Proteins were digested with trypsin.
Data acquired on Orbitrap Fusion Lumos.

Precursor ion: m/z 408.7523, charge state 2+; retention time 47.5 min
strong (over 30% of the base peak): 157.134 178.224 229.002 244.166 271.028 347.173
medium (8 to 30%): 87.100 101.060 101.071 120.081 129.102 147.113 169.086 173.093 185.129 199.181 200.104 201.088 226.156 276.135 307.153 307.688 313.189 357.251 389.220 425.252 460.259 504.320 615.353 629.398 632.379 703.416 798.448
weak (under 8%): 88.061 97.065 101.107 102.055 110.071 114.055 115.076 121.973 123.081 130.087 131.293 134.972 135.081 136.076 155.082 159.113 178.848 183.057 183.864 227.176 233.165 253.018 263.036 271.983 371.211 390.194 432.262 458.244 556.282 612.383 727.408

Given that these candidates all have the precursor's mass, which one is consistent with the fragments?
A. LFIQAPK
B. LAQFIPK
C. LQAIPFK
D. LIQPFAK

Selected: B, LAQFIPK.

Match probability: 98%
Fragment ions: 147.113 = y(1); 244.166 = y(2); 357.251 = y(3); 504.320 = y(4); 632.379 = y(5); 703.416 = y(6); 185.129 = b(2); 313.189 = b(3); 460.259 = b(4); 129.102 = y(1)-H2O; 130.087 = y(1)-NH3; 226.156 = y(2)-H2O; 615.353 = y(5)-NH3; 157.134 = a(2); 432.262 = a(4); 347.173 = int AQF; 389.220 = int QFI; 101.071 = imm Q; 101.107 = imm K; 120.081 = imm F